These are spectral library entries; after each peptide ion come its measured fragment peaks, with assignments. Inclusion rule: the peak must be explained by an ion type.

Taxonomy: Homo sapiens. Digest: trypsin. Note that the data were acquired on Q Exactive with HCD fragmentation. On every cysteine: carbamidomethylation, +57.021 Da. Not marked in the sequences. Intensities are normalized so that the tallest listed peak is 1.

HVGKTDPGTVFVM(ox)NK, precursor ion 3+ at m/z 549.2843
110.071/1.00 (imm H)
120.081/0.23 (imm F)
127.087/0.10 (int. PG-CO)
129.102/0.82 (y1-H2O)
130.086/0.16 (y1-NH3)
147.113/0.26 (y1)
155.081/0.20 (int. PG)
173.127/0.15 (int. TV-CO)
186.123/0.16 (int. GK)
201.123/0.06 (int. TV)
209.140/0.79 (a2)
237.134/0.69 (b2)
238.117/0.11 (int. PGT-H2O)
244.129/0.07 (y2-NH3)
247.143/0.07 (int. VF)
256.128/0.16 (int. PGT)
261.155/0.28 (y2)
319.666/0.68 (b6²⁺)
344.191/0.14 (y3-CH4SO)
368.190/0.11 (b7²⁺)
396.701/0.18 (b8²⁺)
402.199/0.23 (int. GKTD)
408.191/0.36 (y3)
438.220/0.26 (b9-H2O²⁺)
443.260/0.06 (y4-CH4SO)
447.226/0.27 (b9²⁺)
472.761/0.14 (y9-CH4SO²⁺)
487.752/0.16 (b10-H2O²⁺)
495.754/0.12 (y9-H2O²⁺)
496.760/0.26 (b10²⁺)
504.762/0.25 (y9²⁺)
507.259/0.32 (y4)
527.949/0.12 (precursor-CH4SO³⁺)
543.277/0.14 (precursor-H2O³⁺)
561.284/0.12 (b11-H2O²⁺)
562.277/0.16 (y10²⁺)
570.293/0.16 (b11²⁺)
590.330/0.36 (y5-CH4SO)
620.312/0.14 (b6-H2O)
638.323/0.75 (b6)
654.326/0.75 (y5)
689.395/0.21 (y6-CH4SO)
705.353/0.06 (y13²⁺)
753.396/0.37 (y6)
790.440/0.07 (y7-CH4SO)
854.435/0.18 (y7)
875.432/0.05 (b9-H2O)
893.441/0.11 (b9)
911.464/0.26 (y8)
944.515/0.27 (y9-CH4SO)
990.502/0.06 (y9-H2O)
992.508/0.11 (b10)
1008.518/0.35 (y9)
Probability correct: 0.99

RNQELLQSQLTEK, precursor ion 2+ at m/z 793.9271
101.071/0.11 (imm Q)
102.055/0.04 (imm E)
129.102/0.46 (y1-H2O)
130.086/0.34 (y1-NH3)
147.112/0.56 (y1)
197.127/0.05 (int. LT-H2O)
198.087/0.03 (int. QS-H2O)
215.138/0.08 (int. LT)
216.097/0.16 (int. QS)
231.096/0.10 (int. TE)
242.149/0.08 (int. LQ)
258.144/0.29 (y2-H2O)
271.151/0.03 (b2)
276.155/0.39 (y2)
329.180/0.07 (int. LQS)
359.191/0.04 (y3-H2O)
377.202/0.73 (y3)
377.712/0.14 (b6²⁺)
430.229/0.03 (int. SQLT)
433.229/0.03 (b7-NH3²⁺)
441.743/0.18 (b7²⁺)
472.277/0.03 (y4-H2O)
476.253/0.08 (b8-H2O²⁺)
476.747/0.08 (b8-NH3²⁺)
485.259/0.12 (b8²⁺)
490.285/0.31 (y4)
500.256/0.04 (a4)
528.250/0.21 (b4)
540.279/0.12 (b9-H2O²⁺)
549.287/0.09 (b9²⁺)
601.316/0.03 (y5-NH3)
605.830/0.21 (b10²⁺)
613.341/0.03 (a5)
618.342/0.07 (y5)
624.305/0.04 (b5-NH3)
641.334/0.49 (b5)
647.347/0.03 (b11-H2O²⁺)
647.843/0.04 (b11-NH3²⁺)
656.354/0.18 (b11²⁺)
705.376/0.30 (y6)
711.870/0.04 (b12-H2O²⁺)
726.423/0.13 (a6)
737.388/0.07 (b6-NH3)
754.417/0.74 (b6)
784.920/0.48 (precursor-H2O²⁺)
785.415/1.00 (precursor-NH3²⁺)
816.411/0.07 (y7-NH3)
833.436/0.16 (y7)
854.480/0.10 (a7)
865.455/0.03 (b7-NH3)
882.475/0.79 (b7)
941.512/0.08 (a8)
946.518/0.11 (y8)
951.495/0.08 (b8-H2O)
969.507/0.32 (b8)
1059.594/0.10 (y9)
1069.576/0.22 (a9)
1080.541/0.14 (b9-NH3)
1097.566/0.87 (b9)
1182.654/0.47 (a10)
1210.650/0.62 (b10)
1283.704/0.17 (a11)
1293.685/0.10 (b11-H2O)
1311.698/0.41 (b11)
1412.749/0.15 (a12)
1423.706/0.03 (b12-NH3)
1440.740/0.55 (b12)
Probability correct: 0.99

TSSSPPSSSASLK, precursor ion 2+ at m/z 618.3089
129.102/0.07 (y1-H2O)
130.086/0.03 (y1-NH3)
147.076/0.02 (int. SS-CO)
147.112/0.06 (y1)
157.060/0.05 (int. SS-H2O)
157.097/0.04 (int. SP-CO)
161.092/0.20 (a2)
171.076/0.07 (b2-H2O)
175.071/0.03 (int. SS)
185.092/0.04 (int. SP)
189.087/0.28 (b2)
258.108/0.15 (b3-H2O)
260.196/0.02 (y2)
276.119/0.02 (b3)
282.144/0.01 (int. SPP)
345.140/0.13 (b4-H2O)
347.229/0.02 (y3)
363.150/0.02 (b4)
369.176/0.01 (int. SSPP)
388.710/0.09 (y8²⁺)
418.265/0.02 (y4)
428.233/0.02 (y9-H2O²⁺)
437.236/0.86 (y9²⁺)
442.191/0.01 (b5-H2O)
471.747/0.04 (y10-H2O²⁺)
480.752/0.03 (y10²⁺)
505.296/0.03 (y5)
515.261/0.02 (y11-H2O²⁺)
527.245/0.02 (int. PPSSSA)
592.329/0.04 (y6)
679.359/0.07 (y7)
758.402/0.02 (y8-H2O)
776.412/0.54 (y8)
855.457/0.05 (y9-H2O)
873.464/1.00 (y9)
942.481/0.01 (y10-H2O)
960.496/0.17 (y10)
1029.518/0.02 (y11-H2O)
1047.528/0.22 (y11)
1134.553/0.02 (y12)
Probability correct: 0.99

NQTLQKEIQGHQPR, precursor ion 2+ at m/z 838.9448
101.071/0.03 (imm Q)
110.071/0.10 (imm H)
175.119/0.11 (y1)
215.139/0.04 (int. TL)
226.082/0.19 (b2-NH3)
240.134/0.16 (int. KE-H2O)
242.150/0.04 (int. LQ)
243.109/0.70 (b2)
255.145/0.03 (y2-NH3)
257.160/0.10 (int. QK)
258.145/0.05 (int. KE)
272.171/0.47 (y2)
326.145/0.40 (b3-H2O)
327.130/0.13 (b3-NH3)
343.197/0.04 (int. QTL)
344.156/0.30 (b3)
400.230/0.25 (y3)
439.229/0.31 (b4-H2O)
457.242/0.05 (b4)
537.289/0.15 (y4)
546.799/0.04 (y9²⁺)
568.276/0.05 (b5-NH3)
585.296/0.07 (b5)
594.308/0.42 (y5)
602.318/0.04 (y10-NH3²⁺)
610.825/0.03 (y10²⁺)
667.367/0.16 (y11²⁺)
705.336/0.04 (y6-NH3)
709.386/0.09 (y12-NH3²⁺)
717.892/0.42 (y12²⁺)
722.367/0.41 (y6)
772.917/0.03 (y13-H2O²⁺)
773.411/0.13 (y13-NH3²⁺)
824.424/0.04 (b7-H2O)
825.412/0.04 (b7-NH3)
829.939/0.28 (precursor-H2O²⁺)
830.432/1.00 (precursor-NH3²⁺)
835.450/0.55 (y7)
842.434/0.20 (b7)
946.493/0.03 (y8-H2O)
947.475/0.03 (y8-NH3)
955.521/0.10 (b8)
964.493/0.92 (y8)
1075.569/0.04 (y9-NH3)
1083.574/0.09 (b9)
1092.587/0.77 (y9)
1202.639/0.08 (y10-H2O)
1203.618/0.14 (y10-NH3)
1220.646/0.78 (y10)
1277.664/0.11 (b11)
1316.701/0.02 (y11-NH3)
1333.733/0.40 (y11)
1388.691/0.03 (b12-NH3)
1405.718/0.13 (b12)
1434.779/0.34 (y12)
Probability correct: 0.99

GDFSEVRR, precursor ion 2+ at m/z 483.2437
112.087/0.06 (imm R-NH3)
120.081/0.47 (imm F)
145.061/0.03 (a2)
157.108/0.01 (y1-H2O)
158.092/0.02 (y1-NH3)
173.056/0.05 (b2)
175.119/0.28 (y1)
207.113/0.03 (int. FS-CO)
217.081/0.01 (int. SE)
217.097/0.01 (int. FS-H2O)
235.107/0.07 (int. FS)
263.103/0.01 (int. DF)
280.169/0.02 (y4²⁺)
292.128/0.01 (a3)
314.193/0.03 (y2-NH3)
320.123/0.03 (b3)
323.685/0.05 (y5²⁺)
331.220/0.02 (y2)
388.213/0.06 (y6-H2O²⁺)
388.705/0.05 (y6-NH3²⁺)
389.146/0.02 (b4-H2O)
397.218/1.00 (y6²⁺)
407.156/0.01 (b4)
413.261/0.07 (y3-NH3)
430.288/0.04 (y3)
446.219/0.02 (y7-NH3²⁺)
454.732/0.03 (y7²⁺)
472.252/0.01 (int. SEVR)
474.237/0.07 (precursor-H2O²⁺)
518.187/0.02 (b5-H2O)
542.303/0.12 (y4-NH3)
559.330/0.03 (y4)
628.350/0.02 (y5-H2O)
629.335/0.28 (y5-NH3)
646.361/0.07 (y5)
763.371/0.02 (a7)
776.402/0.08 (y6-NH3)
791.366/0.07 (b7)
793.431/0.01 (y6)
Probability correct: 0.99